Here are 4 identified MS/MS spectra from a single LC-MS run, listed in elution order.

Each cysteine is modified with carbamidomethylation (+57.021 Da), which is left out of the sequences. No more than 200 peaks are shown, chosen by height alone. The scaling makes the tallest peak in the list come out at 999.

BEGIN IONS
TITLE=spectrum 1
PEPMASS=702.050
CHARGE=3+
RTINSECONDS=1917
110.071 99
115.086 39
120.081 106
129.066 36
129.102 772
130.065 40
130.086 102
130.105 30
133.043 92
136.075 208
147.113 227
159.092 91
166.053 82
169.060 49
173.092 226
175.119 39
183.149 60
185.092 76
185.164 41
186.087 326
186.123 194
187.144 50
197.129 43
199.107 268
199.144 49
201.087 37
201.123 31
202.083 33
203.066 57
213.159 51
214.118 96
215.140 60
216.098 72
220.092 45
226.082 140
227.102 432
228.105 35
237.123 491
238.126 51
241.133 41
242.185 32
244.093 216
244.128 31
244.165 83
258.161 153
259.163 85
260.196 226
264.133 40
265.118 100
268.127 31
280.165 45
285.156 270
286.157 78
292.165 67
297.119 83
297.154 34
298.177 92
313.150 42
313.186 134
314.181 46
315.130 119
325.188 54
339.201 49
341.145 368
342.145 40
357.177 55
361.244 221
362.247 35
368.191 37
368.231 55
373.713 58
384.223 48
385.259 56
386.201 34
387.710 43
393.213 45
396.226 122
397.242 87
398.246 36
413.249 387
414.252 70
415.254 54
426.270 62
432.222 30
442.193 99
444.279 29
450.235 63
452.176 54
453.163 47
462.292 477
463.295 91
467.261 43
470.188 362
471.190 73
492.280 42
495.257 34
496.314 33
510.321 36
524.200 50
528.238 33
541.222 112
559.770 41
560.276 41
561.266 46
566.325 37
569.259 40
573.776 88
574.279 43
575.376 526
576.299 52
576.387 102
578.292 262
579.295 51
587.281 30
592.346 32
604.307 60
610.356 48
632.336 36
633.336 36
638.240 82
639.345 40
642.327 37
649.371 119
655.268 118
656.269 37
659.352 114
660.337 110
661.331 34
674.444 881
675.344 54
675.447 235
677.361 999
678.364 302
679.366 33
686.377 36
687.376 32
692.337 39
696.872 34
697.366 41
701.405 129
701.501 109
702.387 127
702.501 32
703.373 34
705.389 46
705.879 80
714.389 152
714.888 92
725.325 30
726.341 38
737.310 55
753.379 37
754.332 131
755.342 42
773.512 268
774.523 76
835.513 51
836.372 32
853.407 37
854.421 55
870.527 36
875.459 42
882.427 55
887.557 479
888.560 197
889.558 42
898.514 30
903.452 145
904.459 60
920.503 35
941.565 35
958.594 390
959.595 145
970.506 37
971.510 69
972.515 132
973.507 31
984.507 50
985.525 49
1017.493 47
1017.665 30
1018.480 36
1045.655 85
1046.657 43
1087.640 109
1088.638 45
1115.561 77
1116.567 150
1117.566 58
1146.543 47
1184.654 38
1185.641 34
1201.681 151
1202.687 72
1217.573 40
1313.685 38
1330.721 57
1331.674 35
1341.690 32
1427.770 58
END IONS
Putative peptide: TYKGQVPENEANVVITTLK (prob. 99%)
What each peak is: {"129.102": "y1-H2O", "130.086": "y1-NH3", "130.105": "y1-H2O isotope", "136.075": "imm Y", "147.113": "y1", "173.092": "EA-CO internal", "185.164": "VI-CO internal", "186.087": "GQ internal", "186.123": "KG internal", "187.144": "IT-CO internal", "197.129": "VP internal", "199.107": "PE-CO internal", "199.144": "VV internal", "201.087": "EA internal", "213.159": "VI internal", "214.118": "NV internal", "215.140": "IT internal", "216.098": "EN-CO internal", "226.082": "EN-H2O internal", "227.102": "PE internal", "228.105": "PE internal isotope", "237.123": "a2", "238.126": "a2 isotope", "242.185": "y2-H2O", "244.093": "EN internal", "260.196": "y2", "265.118": "b2", "285.156": "GQV internal", "286.157": "GQV internal isotope", "292.165": "YK internal", "297.119": "NEA-H2O internal", "313.186": "NVV internal", "314.181": "KGQ internal", "315.130": "NEA internal", "325.188": "QVP internal", "341.145": "PEN internal", "342.145": "PEN internal isotope", "361.244": "y3", "362.247": "y3 isotope", "384.223": "ANVV internal", "387.710": "b7++", "393.213": "b3", "413.249": "KGQV internal", "414.252": "KGQV internal isotope", "415.254": "VITT internal", "426.270": "NVVI internal", "432.222": "b4-H2O", "444.279": "y8++", "450.235": "b4", "462.292": "y4", "463.295": "y4 isotope", "470.188": "PENE internal", "471.190": "PENE internal isotope", "541.222": "PENEA internal", "561.266": "b5-NH3", "573.776": "b10++", "574.279": "b10++ isotope", "575.376": "y5", "578.292": "b5", "579.295": "b5 isotope", "649.371": "a6", "655.268": "PENEAN internal", "656.269": "PENEAN internal isotope", "659.352": "b6-H2O", "660.337": "b6-NH3", "674.444": "y6", "675.447": "y6 isotope", "677.361": "b6", "678.364": "b6 isotope", "679.366": "b6 2nd isotope", "705.389": "y13-H2O++", "705.879": "y13-NH3++", "714.389": "y13++", "714.888": "y13++ isotope", "773.512": "y7", "870.527": "y8-NH3", "875.459": "a8", "887.557": "y8", "888.560": "y8 isotope", "889.558": "y8 2nd isotope", "903.452": "b8", "904.459": "b8 isotope", "920.503": "y17++", "941.565": "y9-NH3", "958.594": "y9", "959.595": "y9 isotope", "970.506": "b18-H2O++", "1017.493": "b9", "1087.640": "y10", "1088.638": "y10 isotope", "1146.543": "b10", "1184.654": "y11-NH3", "1201.681": "y11", "1202.687": "y11 isotope", "1217.573": "b11", "1313.685": "y12-NH3", "1330.721": "y12", "1427.770": "y13"}

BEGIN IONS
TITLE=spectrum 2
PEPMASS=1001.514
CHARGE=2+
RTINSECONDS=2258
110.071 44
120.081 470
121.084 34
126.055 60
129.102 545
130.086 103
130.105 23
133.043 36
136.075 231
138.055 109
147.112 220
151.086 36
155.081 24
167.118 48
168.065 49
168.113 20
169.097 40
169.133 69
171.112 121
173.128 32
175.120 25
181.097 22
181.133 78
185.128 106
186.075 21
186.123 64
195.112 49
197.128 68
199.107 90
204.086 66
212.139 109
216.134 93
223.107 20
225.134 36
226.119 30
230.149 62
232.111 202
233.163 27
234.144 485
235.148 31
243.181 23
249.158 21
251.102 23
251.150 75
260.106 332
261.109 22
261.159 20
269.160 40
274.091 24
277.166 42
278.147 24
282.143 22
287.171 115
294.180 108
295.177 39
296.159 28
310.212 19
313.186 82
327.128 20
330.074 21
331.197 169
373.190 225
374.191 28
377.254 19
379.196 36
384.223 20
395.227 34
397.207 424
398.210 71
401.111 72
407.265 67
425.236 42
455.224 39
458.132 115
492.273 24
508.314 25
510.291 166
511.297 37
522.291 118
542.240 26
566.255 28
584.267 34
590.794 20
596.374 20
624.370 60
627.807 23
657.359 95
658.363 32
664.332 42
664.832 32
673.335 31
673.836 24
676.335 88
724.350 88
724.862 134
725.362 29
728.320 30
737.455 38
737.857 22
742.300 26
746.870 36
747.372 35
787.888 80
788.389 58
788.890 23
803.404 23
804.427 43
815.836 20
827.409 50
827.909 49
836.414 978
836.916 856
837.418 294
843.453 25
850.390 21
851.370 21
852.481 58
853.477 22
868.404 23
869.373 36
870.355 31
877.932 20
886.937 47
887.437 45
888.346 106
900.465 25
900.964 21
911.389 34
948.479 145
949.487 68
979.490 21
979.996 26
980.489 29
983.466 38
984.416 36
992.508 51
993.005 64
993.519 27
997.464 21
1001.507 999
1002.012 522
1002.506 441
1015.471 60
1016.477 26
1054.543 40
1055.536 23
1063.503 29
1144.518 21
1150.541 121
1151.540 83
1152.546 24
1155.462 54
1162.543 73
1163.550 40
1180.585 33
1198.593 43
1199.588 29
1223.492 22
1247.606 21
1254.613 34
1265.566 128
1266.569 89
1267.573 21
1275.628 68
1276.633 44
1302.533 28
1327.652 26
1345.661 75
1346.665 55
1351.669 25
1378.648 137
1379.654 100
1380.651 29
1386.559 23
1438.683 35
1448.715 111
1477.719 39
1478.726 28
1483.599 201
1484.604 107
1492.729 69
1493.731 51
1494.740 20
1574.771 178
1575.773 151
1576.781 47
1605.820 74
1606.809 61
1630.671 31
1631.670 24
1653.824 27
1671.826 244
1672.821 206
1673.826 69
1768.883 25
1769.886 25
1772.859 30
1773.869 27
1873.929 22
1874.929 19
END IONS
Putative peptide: KTTPPVLDSDGSFFLYSK (prob. 99%)
What each peak is: {"120.081": "imm F", "121.084": "imm F isotope", "129.102": "y1-H2O", "130.086": "y1-NH3", "130.105": "y1-H2O isotope", "136.075": "imm Y", "147.112": "y1", "167.118": "PP-CO internal", "169.133": "PV-CO internal", "171.112": "TP-CO internal", "181.097": "TP-H2O internal", "195.112": "PP internal", "197.128": "PV internal", "199.107": "TP internal", "212.139": "b2-H2O", "216.134": "y2-H2O", "223.107": "YS-CO internal", "230.149": "b2", "233.163": "FL-CO internal", "234.144": "y2", "235.148": "y2 isotope", "251.102": "YS internal", "261.159": "FL internal", "278.147": "TPP-H2O internal", "294.180": "PPV internal", "296.159": "TPP internal", "310.212": "PVL internal", "313.186": "b3-H2O", "331.197": "b3", "379.196": "y3-H2O", "395.227": "TPPV internal", "397.207": "y3", "398.210": "y3 isotope", "407.265": "PPVL internal", "425.236": "PVLD internal", "510.291": "y4", "511.297": "y4 isotope", "522.291": "PPVLD internal", "590.794": "b12-H2O++", "596.374": "a6", "624.370": "b6", "657.359": "y5", "658.363": "y5 isotope", "664.332": "b13-H2O++", "664.832": "b13-H2O++ isotope", "673.335": "b13++", "673.836": "b13++ isotope", "737.455": "b7", "737.857": "b14-H2O++", "746.870": "b14++", "747.372": "b14++ isotope", "787.888": "y14++", "788.389": "y14++ isotope", "788.890": "y14++ 2nd isotope", "803.404": "b15++", "804.427": "y6", "827.409": "y15-H2O++", "827.909": "y15-H2O++ isotope", "836.414": "y15++", "836.916": "y15++ isotope", "837.418": "y15++ 2nd isotope", "852.481": "b8", "853.477": "b8 isotope", "877.932": "y16-H2O++", "886.937": "y16++", "887.437": "y16++ isotope", "948.479": "y8", "949.487": "y8 isotope", "992.508": "prec-H2O++", "993.005": "prec-H2O++ isotope", "1001.507": "prec++", "1002.012": "prec++ isotope", "1002.506": "prec++ 2nd isotope", "1054.543": "b10", "1063.503": "y9", "1150.541": "y10", "1151.540": "y10 isotope", "1152.546": "y10 2nd isotope", "1180.585": "b12-H2O", "1198.593": "b12", "1199.588": "b12 isotope", "1265.566": "y11", "1266.569": "y11 isotope", "1267.573": "y11 2nd isotope", "1327.652": "b13-H2O", "1345.661": "b13", "1346.665": "b13 isotope", "1378.648": "y12", "1379.654": "y12 isotope", "1380.651": "y12 2nd isotope", "1477.719": "y13", "1478.726": "y13 isotope", "1492.729": "b14", "1493.731": "b14 isotope", "1494.740": "b14 2nd isotope", "1574.771": "y14", "1575.773": "y14 isotope", "1576.781": "y14 2nd isotope", "1605.820": "b15", "1653.824": "y15-H2O", "1671.826": "y15", "1672.821": "y15 isotope", "1673.826": "y15 2nd isotope", "1768.883": "b16", "1769.886": "b16 isotope", "1772.859": "y16", "1773.869": "y16 isotope", "1873.929": "y17", "1874.929": "y17 isotope"}

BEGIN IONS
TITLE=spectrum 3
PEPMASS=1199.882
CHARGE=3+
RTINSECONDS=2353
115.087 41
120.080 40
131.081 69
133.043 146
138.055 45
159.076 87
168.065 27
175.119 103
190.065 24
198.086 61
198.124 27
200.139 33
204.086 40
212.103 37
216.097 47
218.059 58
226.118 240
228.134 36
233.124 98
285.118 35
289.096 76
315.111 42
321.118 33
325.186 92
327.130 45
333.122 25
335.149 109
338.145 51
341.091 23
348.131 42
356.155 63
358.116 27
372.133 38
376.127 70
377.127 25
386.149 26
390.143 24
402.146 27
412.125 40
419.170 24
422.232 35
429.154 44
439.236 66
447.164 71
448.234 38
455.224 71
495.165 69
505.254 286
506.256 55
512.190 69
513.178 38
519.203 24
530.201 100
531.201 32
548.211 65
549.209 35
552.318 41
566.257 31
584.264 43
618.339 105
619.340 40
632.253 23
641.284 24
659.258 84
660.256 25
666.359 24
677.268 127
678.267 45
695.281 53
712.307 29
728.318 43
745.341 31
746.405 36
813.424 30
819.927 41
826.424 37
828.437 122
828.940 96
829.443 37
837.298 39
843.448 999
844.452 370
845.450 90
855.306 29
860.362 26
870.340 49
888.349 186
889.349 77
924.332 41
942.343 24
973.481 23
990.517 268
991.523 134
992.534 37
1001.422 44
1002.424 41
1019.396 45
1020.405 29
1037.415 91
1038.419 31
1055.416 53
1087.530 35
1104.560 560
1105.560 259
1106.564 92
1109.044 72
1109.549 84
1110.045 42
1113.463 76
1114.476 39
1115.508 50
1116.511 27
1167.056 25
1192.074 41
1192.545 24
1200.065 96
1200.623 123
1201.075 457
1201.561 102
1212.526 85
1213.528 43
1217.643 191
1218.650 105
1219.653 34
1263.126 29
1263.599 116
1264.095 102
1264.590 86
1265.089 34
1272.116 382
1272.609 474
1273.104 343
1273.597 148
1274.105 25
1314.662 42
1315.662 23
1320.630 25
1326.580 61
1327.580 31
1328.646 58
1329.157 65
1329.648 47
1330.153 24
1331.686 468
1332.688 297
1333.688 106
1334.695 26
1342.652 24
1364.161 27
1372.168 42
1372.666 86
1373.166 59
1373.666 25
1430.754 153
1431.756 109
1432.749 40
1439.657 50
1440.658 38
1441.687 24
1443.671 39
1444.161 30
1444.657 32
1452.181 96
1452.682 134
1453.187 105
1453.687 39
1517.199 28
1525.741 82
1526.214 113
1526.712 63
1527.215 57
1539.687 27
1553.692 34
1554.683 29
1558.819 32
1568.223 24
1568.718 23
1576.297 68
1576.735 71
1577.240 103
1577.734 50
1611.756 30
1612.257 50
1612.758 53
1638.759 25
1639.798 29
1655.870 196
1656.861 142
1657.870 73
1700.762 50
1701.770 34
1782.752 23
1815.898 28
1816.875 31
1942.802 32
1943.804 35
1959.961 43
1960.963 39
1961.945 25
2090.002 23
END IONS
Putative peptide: SAGCATFCSLPNDKEGSCPQVNINFPQLGLCR (prob. 99%)
What each peak is: {"120.080": "imm F", "131.081": "a2", "133.043": "imm C(cam)", "159.076": "b2", "175.119": "y1", "190.065": "GC-CO internal", "198.086": "b3-H2O", "198.124": "PQ-CO internal", "200.139": "QV-CO internal", "212.103": "PN internal", "216.097": "b3", "218.059": "GC internal", "226.118": "PQ internal", "228.134": "QV internal", "289.096": "AGC internal", "315.111": "CAT-H2O internal", "325.186": "LPN internal", "327.130": "PND internal", "333.122": "CAT internal", "335.149": "y2", "348.131": "a4", "358.116": "b4-H2O", "376.127": "b4", "377.127": "b4 isotope", "386.149": "CPQ internal", "390.143": "GCAT internal", "402.146": "GSCP internal", "419.170": "a5", "422.232": "y7++", "429.154": "b5-H2O", "447.164": "b5", "448.234": "y3", "455.224": "PNDK internal", "505.254": "y4", "506.256": "y4 isotope", "530.201": "b6-H2O", "531.201": "b6-H2O isotope", "548.211": "b6", "549.209": "b6 isotope", "584.264": "PNDKE internal", "618.339": "y5", "619.340": "y5 isotope", "641.284": "PNDKEG internal", "666.359": "PQVNIN internal", "677.268": "b7-H2O", "678.267": "b7-H2O isotope", "695.281": "b7", "819.927": "y14-NH3++", "826.424": "y7-NH3", "828.437": "y14++", "828.940": "y14++ isotope", "829.443": "y14++ 2nd isotope", "837.298": "b8-H2O", "843.448": "y7", "844.452": "y7 isotope", "845.450": "y7 2nd isotope", "855.306": "b8", "924.332": "b9-H2O", "942.343": "b9", "973.481": "y8-NH3", "990.517": "y8", "991.523": "y8 isotope", "992.534": "y8 2nd isotope", "1037.415": "b10-H2O", "1038.419": "b10-H2O isotope", "1055.416": "b10", "1087.530": "y9-NH3", "1104.560": "y9", "1105.560": "y9 isotope", "1106.564": "y9 2nd isotope", "1109.044": "y19++", "1109.549": "y19++ isotope", "1110.045": "y19++ 2nd isotope", "1217.643": "y10", "1218.650": "y10 isotope", "1219.653": "y10 2nd isotope", "1263.599": "y22-NH3++", "1264.095": "y22-NH3++ isotope", "1264.590": "y22-NH3++ 2nd isotope", "1265.089": "y22-NH3++ 3rd isotope", "1272.116": "y22++", "1272.609": "y22++ isotope", "1273.104": "y22++ 2nd isotope", "1273.597": "y22++ 3rd isotope", "1314.662": "y11-NH3", "1315.662": "y11-NH3 isotope", "1328.646": "y23++", "1329.157": "y23++ isotope", "1329.648": "y23++ 2nd isotope", "1330.153": "y23++ 3rd isotope", "1331.686": "y11", "1332.688": "y11 isotope", "1333.688": "y11 2nd isotope", "1334.695": "y11 3rd isotope", "1372.168": "y24++", "1372.666": "y24++ isotope", "1373.166": "y24++ 2nd isotope", "1373.666": "y24++ 3rd isotope", "1430.754": "y12", "1431.756": "y12 isotope", "1432.749": "y12 2nd isotope", "1443.671": "y25-NH3++", "1444.161": "y25-NH3++ isotope", "1444.657": "y25-NH3++ 2nd isotope", "1452.181": "y25++", "1452.682": "y25++ isotope", "1453.187": "y25++ 2nd isotope", "1453.687": "y25++ 3rd isotope", "1517.199": "y26-NH3++", "1558.819": "y13", "1611.756": "y28++", "1612.257": "y28++ isotope", "1612.758": "y28++ 2nd isotope", "1655.870": "y14", "1656.861": "y14 isotope", "1657.870": "y14 2nd isotope", "1782.752": "b17", "1815.898": "y15", "1959.961": "y17", "1960.963": "y17 isotope"}

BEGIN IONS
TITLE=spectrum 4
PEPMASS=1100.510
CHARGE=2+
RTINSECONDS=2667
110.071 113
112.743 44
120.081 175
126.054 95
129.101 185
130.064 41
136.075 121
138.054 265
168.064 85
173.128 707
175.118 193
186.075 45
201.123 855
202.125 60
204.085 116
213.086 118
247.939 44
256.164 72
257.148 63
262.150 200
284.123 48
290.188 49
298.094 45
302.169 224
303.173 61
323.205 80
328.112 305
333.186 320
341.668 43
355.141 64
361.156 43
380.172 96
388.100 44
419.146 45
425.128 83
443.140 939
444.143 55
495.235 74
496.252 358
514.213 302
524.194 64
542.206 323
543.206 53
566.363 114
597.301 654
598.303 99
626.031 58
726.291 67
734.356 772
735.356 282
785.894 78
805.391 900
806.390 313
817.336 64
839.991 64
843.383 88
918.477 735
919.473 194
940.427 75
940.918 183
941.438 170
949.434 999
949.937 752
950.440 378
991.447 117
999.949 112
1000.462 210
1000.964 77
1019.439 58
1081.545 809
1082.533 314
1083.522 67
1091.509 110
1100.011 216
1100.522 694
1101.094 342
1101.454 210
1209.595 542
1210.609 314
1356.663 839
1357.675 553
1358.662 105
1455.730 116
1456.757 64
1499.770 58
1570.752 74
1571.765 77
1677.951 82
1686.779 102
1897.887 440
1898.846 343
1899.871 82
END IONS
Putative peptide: SLTPDDDVFQYLAHTYASR isolated at M+1 (prob. 90%)
What each peak is: {"110.071": "imm H", "120.081": "imm F", "136.075": "imm Y", "173.128": "a2", "175.118": "y1", "201.123": "b2", "202.125": "b2 isotope", "213.086": "PD internal", "262.150": "y2", "302.169": "b3", "303.173": "b3 isotope", "328.112": "PDD internal", "333.186": "y3", "443.140": "PDDD internal", "444.143": "PDDD internal isotope", "496.252": "y4", "542.206": "PDDDV internal", "543.206": "PDDDV internal isotope", "597.301": "y5", "598.303": "y5 isotope", "726.291": "b7-H2O", "734.356": "y6", "735.356": "y6 isotope", "785.894": "y13++", "805.391": "y7", "806.390": "y7 isotope", "843.383": "b8", "918.477": "y8", "919.473": "y8 isotope", "940.427": "y16-H2O++", "940.918": "y16-NH3++", "949.434": "y16++", "949.937": "y16++ isotope", "950.440": "y16++ 2nd isotope", "991.447": "y17-NH3++", "999.949": "y17++", "1081.545": "y9", "1091.509": "prec-NH3++", "1100.011": "prec++", "1100.522": "prec++ isotope", "1209.595": "y10", "1356.663": "y11", "1357.675": "y11 isotope", "1455.730": "y12", "1570.752": "y13", "1571.765": "y13 isotope", "1686.779": "b15-NH3", "1897.887": "y16"}

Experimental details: The sample was sourced from Homo sapiens. Experimental condition: material: urine; clinical group: healthy; extract: protein fraction (ultrafiltration retentate, digested); fraction: fraction 6; method: LC-MS/MS, Q Exactive. Frag. method: HCD.